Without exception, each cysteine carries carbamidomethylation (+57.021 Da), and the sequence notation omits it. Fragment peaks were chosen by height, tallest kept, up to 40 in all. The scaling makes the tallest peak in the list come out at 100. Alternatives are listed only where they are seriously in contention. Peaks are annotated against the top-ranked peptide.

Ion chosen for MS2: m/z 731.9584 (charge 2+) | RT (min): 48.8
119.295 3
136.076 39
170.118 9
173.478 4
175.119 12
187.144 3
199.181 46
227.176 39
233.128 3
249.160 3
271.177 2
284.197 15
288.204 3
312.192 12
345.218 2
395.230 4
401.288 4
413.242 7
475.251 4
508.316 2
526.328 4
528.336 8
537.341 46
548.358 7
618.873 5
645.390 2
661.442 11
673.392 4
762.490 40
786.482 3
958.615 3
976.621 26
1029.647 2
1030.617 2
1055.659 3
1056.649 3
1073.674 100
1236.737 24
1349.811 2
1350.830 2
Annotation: {"175.119": "y1 +R", "288.204": "y2 +L", "401.288": "y3 +L", "548.358": "y4 +F", "661.442": "y5 +L", "762.490": "y6 +T", "976.621": "y7 +K(+86.04)", "1073.674": "y8 +P", "537.341": "y8^2", "1236.737": "y9 +Y", "618.873": "y9^2", "1349.811": "y10 +L", "227.176": "b2 +IL", "271.177": "y2-17", "958.615": "y7-18", "1055.659": "y8-18", "1056.649": "y8-17", "528.336": "y8-18^2", "199.181": "a2", "284.197": "int. PK(+86.04)-28", "312.192": "int. PK(+86.04)", "395.230": "int. PK(+86.04)T-18", "413.242": "int. PK(+86.04)T", "526.328": "int. PK(+86.04)TL", "673.392": "int. PK(+86.04)TLF", "786.482": "int. PK(+86.04)TLFL", "136.076": "imm. Y"}
Best candidate: ILYPK(+86.04)TLFLLR (fairly high, 90%)
Modified residues: hydroxyisobutyrylation on K5; Calculated monoisotopic mass: 1461.8959 Da; Bonds covered: 10 of 10; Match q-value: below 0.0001; Neutral mass: 1461.902 Da; Order taken from the database: none

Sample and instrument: Derived from Mus musculus. The protein sample was treated with trypsin for digestion. The instrument in this experiment was Q Exactive Plus; ions were fragmented by HCD.